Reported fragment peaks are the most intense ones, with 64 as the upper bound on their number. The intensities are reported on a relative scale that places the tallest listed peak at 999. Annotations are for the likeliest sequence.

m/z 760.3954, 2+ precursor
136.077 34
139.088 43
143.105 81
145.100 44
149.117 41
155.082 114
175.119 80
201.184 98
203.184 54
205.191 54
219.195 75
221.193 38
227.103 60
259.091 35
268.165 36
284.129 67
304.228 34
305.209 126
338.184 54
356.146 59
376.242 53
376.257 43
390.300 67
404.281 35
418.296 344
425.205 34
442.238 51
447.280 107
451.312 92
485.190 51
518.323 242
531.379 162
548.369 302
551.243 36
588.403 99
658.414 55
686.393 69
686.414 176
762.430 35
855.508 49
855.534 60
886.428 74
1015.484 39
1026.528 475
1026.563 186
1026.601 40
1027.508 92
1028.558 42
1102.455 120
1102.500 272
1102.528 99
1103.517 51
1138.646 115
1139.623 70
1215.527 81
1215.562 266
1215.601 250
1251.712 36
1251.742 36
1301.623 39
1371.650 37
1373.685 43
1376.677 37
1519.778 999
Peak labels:
m/z 175.119: y1
m/z 390.300: a1
m/z 418.296: b1
m/z 762.430: b4
m/z 886.428: y7
m/z 1015.484: y8
m/z 1102.500: y9
Candidates:
#1 (+304.21)-ISEQFSAMFR [90%]
PTMs: an iTRAQ 8-plex tag on the N-terminus; Formula: C61[13C]7H106N17[15N]O19S; Mass error: -3.0 ppm; Cleavages seen: 5 of 9; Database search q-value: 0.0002; Protein: Tubulin beta chain (TUBB6, A0ABI7W9I9); Position in protein: 381-390; Protein's organism: Felis catus; Precursor neutral mass: 1518.776 Da; Stretches of unproven order: F5-F9

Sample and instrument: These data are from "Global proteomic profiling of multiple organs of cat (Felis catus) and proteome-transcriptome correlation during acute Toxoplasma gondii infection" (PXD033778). The specimen is from Felis catus. Conditions of this sample: time: 7 days post-infection. Protease for the digest: trypsin. Instrument for these spectra: TripleTOF 5600.